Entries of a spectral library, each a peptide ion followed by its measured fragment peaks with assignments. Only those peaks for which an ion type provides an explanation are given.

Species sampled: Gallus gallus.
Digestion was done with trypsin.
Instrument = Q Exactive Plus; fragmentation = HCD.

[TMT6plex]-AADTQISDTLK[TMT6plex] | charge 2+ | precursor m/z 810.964
101.071; 7 (Imm-Q)
230.170; 100 (whole tag)
273.212; 12 (a1)
301.207; 27 (b1)
372.243; 15 (b2)
376.276; 61 (y1)
487.270; 62 (b3)
489.360; 11 (y2)
588.321; 13 (b4)
590.407; 47 (y3)
688.385; 10 (a5)
705.432; 8 (y4)
716.377; 32 (b5)
792.469; 28 (y5)
801.463; 10 (a6)
801.966; 17 (parent-H2O^2)
802.452; 19 (parent-NH3^2)
829.464; 18 (b6)
905.546; 18 (y6)
1031.518; 37 (b8)
1033.610; 6 (y7)
1132.559; 10 (b9)
1134.660; 24 (y8)
1245.655; 8 (b10)
1249.683; 10 (y9)
1320.708; 10 (y10)
Confidence in the match: very strong